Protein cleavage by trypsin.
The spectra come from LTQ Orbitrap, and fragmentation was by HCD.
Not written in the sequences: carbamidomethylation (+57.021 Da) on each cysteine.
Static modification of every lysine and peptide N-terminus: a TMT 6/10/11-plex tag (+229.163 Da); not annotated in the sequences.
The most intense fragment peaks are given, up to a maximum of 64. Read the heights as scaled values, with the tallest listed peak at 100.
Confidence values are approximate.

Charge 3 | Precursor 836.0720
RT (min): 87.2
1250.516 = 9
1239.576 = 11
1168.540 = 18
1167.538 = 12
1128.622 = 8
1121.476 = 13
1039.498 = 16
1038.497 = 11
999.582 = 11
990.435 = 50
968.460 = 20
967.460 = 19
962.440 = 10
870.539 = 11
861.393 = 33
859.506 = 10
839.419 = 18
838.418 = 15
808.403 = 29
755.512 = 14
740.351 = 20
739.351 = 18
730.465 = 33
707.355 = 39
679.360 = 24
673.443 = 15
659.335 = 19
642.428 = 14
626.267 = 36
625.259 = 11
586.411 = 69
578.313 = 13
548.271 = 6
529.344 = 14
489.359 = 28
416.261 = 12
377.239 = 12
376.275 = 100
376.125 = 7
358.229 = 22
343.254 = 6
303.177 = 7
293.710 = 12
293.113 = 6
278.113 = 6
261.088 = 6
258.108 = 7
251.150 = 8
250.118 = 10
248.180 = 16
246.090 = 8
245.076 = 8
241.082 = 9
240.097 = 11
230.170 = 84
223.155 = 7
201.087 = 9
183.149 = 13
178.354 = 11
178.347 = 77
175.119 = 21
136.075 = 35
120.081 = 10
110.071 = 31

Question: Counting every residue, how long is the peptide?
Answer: A total of 18 residues.

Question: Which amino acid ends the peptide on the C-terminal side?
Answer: R = arginine.

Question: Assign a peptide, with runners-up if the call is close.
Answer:
1. QWDSDEMEQEEDILLLQR [0.99]

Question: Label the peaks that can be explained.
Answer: 175.119 (y1), 303.177 (y2), 416.261 (y3), 529.344 (y4), 642.428 (y5), 755.512 (y6), 870.539 (y7), 999.582 (y8), 1128.622 (y9), 358.229 (b1), 659.335 (b3), 861.393 (b5), 990.435 (b6), 1121.476 (b7), 1250.516 (b8), 962.440 (a6), 230.170 (cleaved tag)